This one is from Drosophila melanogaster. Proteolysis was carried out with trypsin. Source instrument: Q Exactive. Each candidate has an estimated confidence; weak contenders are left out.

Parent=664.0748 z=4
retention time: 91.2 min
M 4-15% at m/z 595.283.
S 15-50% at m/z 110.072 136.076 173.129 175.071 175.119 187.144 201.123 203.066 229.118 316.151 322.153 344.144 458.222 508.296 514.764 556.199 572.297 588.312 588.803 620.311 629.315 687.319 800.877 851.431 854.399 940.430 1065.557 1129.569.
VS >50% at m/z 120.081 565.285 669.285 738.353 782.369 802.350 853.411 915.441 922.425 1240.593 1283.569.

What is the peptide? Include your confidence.
DSDTHILASLDDIQTLLDDHIM(ox)R (99%)

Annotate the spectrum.
- 110.072: immonium H
- 173.129: internal SL-CO
- 175.071: a2
- 175.119: y1
- 201.123: internal SL
- 203.066: b2
- 229.118: internal LD
- 316.151: internal SLD
- 322.153: y2
- 344.144: internal LDD
- 458.222: y7^2
- 508.296: y4-CH4SO
- 514.764: y8^2
- 556.199: b5
- 565.285: y9^2
- 572.297: y4
- 620.311: y10-H2O^2
- 629.315: y10^2
- 669.285: b6
- 687.319: y5
- 738.353: y6-CH4SO
- 782.369: b7
- 800.877: y13^2
- 802.350: y6
- 851.431: y7-CH4SO
- 853.411: b8
- 915.441: y7
- 922.425: b9-H2O
- 940.430: b9
- 1129.569: y9
- 1240.593: y10-NH3
- 1283.569: b12

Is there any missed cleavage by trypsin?
No missed sites.

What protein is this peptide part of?
Dynein, axonemal, heavy chain 3, isoform D (Dnah3, Q9VZ77), residues 1251 to 1273.